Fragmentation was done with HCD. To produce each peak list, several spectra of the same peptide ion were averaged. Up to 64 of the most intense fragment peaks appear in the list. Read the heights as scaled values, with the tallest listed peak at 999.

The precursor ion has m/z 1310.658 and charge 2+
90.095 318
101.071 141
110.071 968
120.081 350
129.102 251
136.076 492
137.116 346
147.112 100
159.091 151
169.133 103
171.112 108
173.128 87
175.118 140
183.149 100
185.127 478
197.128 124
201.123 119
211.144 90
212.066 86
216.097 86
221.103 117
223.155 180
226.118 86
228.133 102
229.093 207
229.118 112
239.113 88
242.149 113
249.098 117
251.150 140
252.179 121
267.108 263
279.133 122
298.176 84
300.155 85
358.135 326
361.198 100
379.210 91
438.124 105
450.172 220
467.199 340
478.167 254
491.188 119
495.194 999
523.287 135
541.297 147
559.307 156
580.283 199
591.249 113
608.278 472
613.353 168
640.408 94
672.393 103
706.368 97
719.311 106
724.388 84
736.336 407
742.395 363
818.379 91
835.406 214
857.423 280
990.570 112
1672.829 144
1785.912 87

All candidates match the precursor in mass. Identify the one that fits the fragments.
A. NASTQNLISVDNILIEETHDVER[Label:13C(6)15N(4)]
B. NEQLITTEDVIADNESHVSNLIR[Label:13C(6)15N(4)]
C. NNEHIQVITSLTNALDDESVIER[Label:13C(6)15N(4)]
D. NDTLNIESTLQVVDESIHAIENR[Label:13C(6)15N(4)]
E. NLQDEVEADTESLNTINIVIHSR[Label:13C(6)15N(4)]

Candidate C, NNEHIQVITSLTNALDDESVIER[Label:13C(6)15N(4)].

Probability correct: 0.99
Marked peaks: y1 at 185.127 | y5 at 613.353 | y6 at 742.395 | y7 at 857.423 | y15 at 1672.829 | y16 at 1785.912 | b2 at 229.093 | b3 at 358.135 | b4 at 495.194 | b5 at 608.278 | b6 at 736.336 | b7 at 835.406 | y6-18 at 724.388 | b2-17 at 212.066 | b4-17 at 478.167 | b5-17 at 591.249 | b6-17 at 719.311 | b7-17 at 818.379 | a4 at 467.199 | a5 at 580.283 | int SL-28 at 173.128 | int SL at 201.123 | int TN at 216.097 | int HI-28 at 223.155 | int QV at 228.133 | int LD at 229.118 | int EH-28 at 239.113 | int IQ at 242.149 | int EH-18 at 249.098 | int HI at 251.150 | int EH at 267.108 | int ALD at 300.155 | int HIQ at 379.210 | immonium Q at 101.071 | immonium H at 110.071